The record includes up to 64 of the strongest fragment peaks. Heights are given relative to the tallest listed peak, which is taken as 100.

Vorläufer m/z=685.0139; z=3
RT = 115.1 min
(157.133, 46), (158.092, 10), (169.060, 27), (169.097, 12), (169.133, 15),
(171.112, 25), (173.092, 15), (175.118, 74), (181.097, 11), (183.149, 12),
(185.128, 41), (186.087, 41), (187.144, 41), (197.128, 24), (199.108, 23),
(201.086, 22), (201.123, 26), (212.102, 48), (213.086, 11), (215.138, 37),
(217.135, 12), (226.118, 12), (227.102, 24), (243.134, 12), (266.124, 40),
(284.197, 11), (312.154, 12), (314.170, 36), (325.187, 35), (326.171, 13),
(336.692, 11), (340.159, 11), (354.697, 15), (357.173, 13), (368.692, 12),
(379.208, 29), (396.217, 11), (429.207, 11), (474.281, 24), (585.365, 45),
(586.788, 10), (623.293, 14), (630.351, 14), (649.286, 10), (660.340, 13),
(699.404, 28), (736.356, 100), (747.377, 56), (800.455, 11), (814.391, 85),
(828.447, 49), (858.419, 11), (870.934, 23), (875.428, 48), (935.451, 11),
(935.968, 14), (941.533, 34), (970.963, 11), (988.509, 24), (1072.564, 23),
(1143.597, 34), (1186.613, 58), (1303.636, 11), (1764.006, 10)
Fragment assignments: 175.12 (y1) | 1186.61 (y10) | 747.38 (y6) | 875.43 (y7) | 266.12 (b3) | 379.21 (b4) | 474.28 (y3) | 988.51 (y8) | 623.29 (b6) | 660.34 (y5) | 312.15 (b6^2) | 368.69 (b7^2) | 858.42 (y7-NH3) | 158.09 (y1-NH3)
Candidate: AGHIPM[+15.9949]LMPTLQSADLWR - 98%
Calculated mass: 2052.0285 Da; Matched intensity: 26%; Bond coverage: 11 of 17; From protein: Proline--tRNA ligase (proS, Q5LUD3); Residues: 64-81
Further peaks fit a co-eluting peptide: GQTAAPNLC[+57.0215]AMLENPEVLK [z=3] - 186.09 (b2) | 429.21 (b5) | 699.40 (y6) | 828.45 (y7) | 1072.56 (y9) | 1143.60 (y10) | 1303.64 (y11)

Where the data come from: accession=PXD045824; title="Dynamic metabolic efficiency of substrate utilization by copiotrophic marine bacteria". The study covers Alteromonas macleodii and Ruegeria pomeroyi DSS-3. The digesting enzyme was trypsin. Instrument | Orbitrap Fusion.